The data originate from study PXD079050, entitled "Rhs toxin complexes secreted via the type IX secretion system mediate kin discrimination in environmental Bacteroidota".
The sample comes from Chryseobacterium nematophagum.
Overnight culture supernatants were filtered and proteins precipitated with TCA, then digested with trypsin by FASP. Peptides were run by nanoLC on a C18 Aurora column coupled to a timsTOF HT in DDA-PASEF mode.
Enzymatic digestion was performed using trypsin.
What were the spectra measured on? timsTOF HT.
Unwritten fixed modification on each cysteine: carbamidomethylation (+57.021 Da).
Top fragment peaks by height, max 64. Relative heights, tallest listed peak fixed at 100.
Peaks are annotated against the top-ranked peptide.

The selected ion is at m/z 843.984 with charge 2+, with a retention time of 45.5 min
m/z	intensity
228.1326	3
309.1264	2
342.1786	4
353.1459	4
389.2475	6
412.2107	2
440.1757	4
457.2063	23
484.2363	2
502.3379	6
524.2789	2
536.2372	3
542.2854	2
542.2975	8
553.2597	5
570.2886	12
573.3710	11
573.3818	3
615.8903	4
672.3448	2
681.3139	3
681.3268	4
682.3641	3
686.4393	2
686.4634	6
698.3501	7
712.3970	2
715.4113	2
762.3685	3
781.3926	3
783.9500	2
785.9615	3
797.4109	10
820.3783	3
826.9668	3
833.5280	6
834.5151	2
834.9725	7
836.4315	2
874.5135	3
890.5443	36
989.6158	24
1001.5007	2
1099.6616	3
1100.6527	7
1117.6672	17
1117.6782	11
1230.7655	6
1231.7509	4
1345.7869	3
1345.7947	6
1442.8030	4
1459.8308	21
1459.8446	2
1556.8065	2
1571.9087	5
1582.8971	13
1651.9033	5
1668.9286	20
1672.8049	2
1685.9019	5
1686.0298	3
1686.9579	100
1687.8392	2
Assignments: y3 (389.2475), y4 (502.3379), y5 (573.3710), y6 (686.4634), y7 (833.5280), y8 (890.5443), y9 (989.6158), y10 (1117.6782), y11 (1230.7655), y11²⁺ (615.8903), y12 (1345.7869), y13 (1459.8308), b2 (228.1326), b3 (342.1786), b4 (457.2063), b5 (570.2886), b6 (698.3501), b7 (797.4109), b9 (1001.5007), y10-NH3 (1100.6527), y13-NH3 (1442.8030), b4-NH3 (440.1757), b5-NH3 (553.2597), b6-NH3 (681.3139), b8-H2O (836.4315), a5 (542.2975), precursor-H2O²⁺ (834.9725), precursor (1686.9579)
Top hit: NLNDIQVGFIALNKK, probability 99%
Modified residues: none
Calculated monoisotopic mass: 1685.9465 Da
Matched intensity: 70%
Bonds covered: 11 of 14